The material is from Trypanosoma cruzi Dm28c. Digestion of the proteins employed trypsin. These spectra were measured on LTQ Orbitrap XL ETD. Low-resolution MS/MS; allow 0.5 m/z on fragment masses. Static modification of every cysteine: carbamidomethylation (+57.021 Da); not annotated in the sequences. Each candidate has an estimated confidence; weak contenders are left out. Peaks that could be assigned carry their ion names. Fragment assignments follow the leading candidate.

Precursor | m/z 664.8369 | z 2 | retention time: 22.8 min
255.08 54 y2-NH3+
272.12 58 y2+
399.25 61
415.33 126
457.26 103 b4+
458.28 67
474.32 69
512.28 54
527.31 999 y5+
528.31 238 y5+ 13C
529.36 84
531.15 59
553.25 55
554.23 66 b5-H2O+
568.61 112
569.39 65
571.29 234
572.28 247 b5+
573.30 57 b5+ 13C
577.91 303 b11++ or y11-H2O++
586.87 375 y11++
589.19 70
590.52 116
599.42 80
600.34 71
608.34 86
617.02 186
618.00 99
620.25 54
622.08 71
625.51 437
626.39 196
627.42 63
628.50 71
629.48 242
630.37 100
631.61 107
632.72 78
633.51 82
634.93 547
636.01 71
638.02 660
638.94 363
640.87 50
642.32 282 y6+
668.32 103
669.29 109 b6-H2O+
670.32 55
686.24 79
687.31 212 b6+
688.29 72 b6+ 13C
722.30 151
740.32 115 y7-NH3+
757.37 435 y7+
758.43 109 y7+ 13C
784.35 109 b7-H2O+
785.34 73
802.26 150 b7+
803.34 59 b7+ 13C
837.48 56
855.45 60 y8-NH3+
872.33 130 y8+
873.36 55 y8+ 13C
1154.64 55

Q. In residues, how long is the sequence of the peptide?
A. Length: 12 residues.

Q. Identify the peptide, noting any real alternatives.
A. {"RSGRDDDIAAPR": "almost certain"}

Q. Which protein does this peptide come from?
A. Chromatin target of PRMT1 protein C-terminal domain-containing protein (C3747_113g95, A0A2V2WIQ6), residues 33 to 44; number of other genes with the same peptide: 2.